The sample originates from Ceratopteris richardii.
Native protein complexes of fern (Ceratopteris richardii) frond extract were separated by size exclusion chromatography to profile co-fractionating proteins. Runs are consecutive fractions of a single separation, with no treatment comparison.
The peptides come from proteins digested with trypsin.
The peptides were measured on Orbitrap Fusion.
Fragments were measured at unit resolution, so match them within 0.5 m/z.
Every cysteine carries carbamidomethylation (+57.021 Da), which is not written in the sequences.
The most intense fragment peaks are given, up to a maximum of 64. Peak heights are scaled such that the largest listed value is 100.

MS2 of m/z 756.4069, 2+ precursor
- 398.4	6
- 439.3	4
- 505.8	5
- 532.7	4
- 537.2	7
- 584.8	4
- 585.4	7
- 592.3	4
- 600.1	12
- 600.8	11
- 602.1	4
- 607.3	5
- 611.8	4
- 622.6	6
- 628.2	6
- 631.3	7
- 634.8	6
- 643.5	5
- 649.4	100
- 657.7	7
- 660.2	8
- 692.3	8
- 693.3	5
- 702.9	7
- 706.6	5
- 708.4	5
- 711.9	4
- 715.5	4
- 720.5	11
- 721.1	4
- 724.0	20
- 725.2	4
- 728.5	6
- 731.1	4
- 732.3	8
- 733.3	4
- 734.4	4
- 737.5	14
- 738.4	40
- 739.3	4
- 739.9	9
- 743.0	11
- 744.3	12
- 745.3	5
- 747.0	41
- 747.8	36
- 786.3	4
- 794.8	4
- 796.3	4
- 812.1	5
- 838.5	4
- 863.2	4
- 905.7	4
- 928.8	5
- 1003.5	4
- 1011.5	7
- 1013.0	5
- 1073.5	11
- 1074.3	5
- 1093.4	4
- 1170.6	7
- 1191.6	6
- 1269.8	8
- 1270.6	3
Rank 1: GGKPVPLIDSQDASK (strong)
Modifications: none; Molecular formula: C65H110N18O23; Monoisotopic mass: 1510.7991 Da; Precursor mass error: +0.1 ppm; Species: Ceratopteris richardii; Precursor neutral mass: 1510.799 Da
Peak identities: 1073.5: y10; 1269.8: y12; 439.3: b5; 649.4: b7; 732.3: y7-H2O; 631.3: b7-H2O; 744.3: b8-H2O; 747.0: prec-H2O(2+); 745.3: b8-H2O isotope; 1270.6: y12 isotope